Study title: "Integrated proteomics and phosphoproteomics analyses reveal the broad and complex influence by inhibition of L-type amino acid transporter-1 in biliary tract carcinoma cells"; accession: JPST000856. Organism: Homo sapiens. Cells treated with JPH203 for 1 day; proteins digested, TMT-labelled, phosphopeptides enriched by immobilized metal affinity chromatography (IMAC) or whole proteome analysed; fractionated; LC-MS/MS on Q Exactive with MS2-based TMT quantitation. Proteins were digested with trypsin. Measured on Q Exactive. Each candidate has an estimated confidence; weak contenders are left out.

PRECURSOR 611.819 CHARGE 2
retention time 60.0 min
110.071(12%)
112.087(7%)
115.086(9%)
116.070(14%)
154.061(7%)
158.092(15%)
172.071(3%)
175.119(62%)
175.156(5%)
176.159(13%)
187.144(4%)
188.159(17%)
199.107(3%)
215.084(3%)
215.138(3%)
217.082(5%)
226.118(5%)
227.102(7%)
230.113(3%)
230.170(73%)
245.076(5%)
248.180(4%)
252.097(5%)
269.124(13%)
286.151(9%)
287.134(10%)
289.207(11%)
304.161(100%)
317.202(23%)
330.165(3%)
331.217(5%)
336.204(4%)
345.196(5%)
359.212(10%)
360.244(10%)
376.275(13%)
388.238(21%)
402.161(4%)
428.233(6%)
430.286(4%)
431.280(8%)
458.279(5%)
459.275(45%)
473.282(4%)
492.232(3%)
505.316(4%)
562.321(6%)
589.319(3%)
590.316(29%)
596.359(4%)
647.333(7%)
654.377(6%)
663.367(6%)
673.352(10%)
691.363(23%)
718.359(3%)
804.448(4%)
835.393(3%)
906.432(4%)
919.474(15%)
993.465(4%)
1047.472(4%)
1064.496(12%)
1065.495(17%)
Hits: {"(tmt)-SAAMTLN(deam)ER": "99%"}
Elemental formula: C47[13C]4H88N13[15N]O18S; Calculated monoisotopic mass: 1221.6226 Da; Matched intensity: 68%; Cleavages seen: 8 of 8; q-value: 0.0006; Protein: Bcl-2-associated transcription factor 1 (BCLAF1, Q9NYF8); Residues: 623-631; Taxon: Homo sapiens; Observed mass: 1221.623 Da; Residues whose order the peaks leave open: none
Identified fragments: 112.09: imm(R-NH3); 158.09: y1-NH3+; 175.12: y1+; 187.14: int. TL-CO; 215.14: int. TL; 217.08: int. N(deam)E-CO; 230.17: cleaved tag; 245.08: int. N(deam)E; 286.15: y2-H2O+; 287.13: y2-NH3+; 289.21: a1+; 304.16: y2+; 317.20: b1+; 330.17: int. TLN(deam); 360.24: a2+; 388.24: b2+; 402.16: y3-NH3+; 431.28: a3+; 459.28: b3+; 562.32: a4+; 590.32: b4+; 663.37: a5+; 673.35: b5-H2O+; 691.36: b5+; 804.45: b6+; 835.39: y7+; 906.43: y8+; 919.47: b7+